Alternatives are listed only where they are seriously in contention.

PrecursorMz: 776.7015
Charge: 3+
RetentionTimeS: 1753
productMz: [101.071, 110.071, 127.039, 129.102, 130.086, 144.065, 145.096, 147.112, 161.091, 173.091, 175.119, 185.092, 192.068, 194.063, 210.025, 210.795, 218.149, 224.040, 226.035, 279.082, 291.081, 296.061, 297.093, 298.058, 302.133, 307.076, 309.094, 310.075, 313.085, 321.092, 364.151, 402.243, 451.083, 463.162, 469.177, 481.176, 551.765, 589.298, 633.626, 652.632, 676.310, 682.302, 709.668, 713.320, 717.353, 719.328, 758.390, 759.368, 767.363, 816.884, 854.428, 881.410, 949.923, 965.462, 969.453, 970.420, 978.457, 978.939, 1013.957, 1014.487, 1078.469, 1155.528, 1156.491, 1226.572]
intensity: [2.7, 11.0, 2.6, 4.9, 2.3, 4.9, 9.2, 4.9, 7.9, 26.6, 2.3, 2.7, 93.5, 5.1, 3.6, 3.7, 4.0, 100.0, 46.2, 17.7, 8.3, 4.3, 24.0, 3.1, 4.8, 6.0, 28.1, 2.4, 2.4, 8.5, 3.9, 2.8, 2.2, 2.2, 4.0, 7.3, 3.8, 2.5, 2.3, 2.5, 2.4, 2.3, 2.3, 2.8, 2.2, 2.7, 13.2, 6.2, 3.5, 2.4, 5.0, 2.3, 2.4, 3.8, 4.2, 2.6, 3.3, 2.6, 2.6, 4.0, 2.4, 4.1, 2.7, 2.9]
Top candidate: TAEAGHEVGLHAWDHQGWQAK (prob. 99%)
Modifications: none | Formula: C103H146N32O31 | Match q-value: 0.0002
Peak labels:
  147.112 y1+
  218.149 y2+
  589.298 y5+
  854.428 y7+
  969.453 y8+
  1155.528 y9+
  1226.572 y10+
  767.363 y13++
  881.410 y15++
  978.457 y17++
  173.091 b2+
  302.133 b3+
  965.462 b10+
  551.765 b11++
  129.102 y1-H2O+
  130.086 y1-NH3+
  145.096 a2+
  101.071 immonium Q
  110.071 immonium H

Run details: The digesting enzyme was trypsin. The data come from Q Exactive HF.